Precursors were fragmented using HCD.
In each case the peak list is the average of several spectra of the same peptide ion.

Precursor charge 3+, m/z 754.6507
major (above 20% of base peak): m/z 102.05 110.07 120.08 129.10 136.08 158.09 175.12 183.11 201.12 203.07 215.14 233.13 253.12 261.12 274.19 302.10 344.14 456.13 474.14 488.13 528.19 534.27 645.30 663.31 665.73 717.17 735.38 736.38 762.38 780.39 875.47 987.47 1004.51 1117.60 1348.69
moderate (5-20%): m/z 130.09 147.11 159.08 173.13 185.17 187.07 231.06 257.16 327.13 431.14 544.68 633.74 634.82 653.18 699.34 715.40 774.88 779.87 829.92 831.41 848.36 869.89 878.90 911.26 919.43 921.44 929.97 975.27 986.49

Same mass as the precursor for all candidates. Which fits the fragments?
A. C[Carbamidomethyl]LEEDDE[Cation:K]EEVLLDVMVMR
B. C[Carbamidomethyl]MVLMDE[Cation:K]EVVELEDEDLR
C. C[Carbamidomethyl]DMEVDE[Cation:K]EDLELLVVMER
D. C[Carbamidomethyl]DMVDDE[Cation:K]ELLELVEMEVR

D
Count of matched b and y ions: 1 for A, 1 for B, 2 for C and 9 for D.

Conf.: 99%
Fragment matches:
102.05,Imm-E
158.09,y1-NH3
175.12,y1
257.16,y2-NH3
274.19,y2
534.27,y4
645.30,y5-H2O
663.31,y5
762.38,y6
869.89,y14-H2O^2
875.47,y7
878.90,y14^2
919.43,y15-H2O^2
986.49,y8-H2O
1004.51,y8
1117.60,y9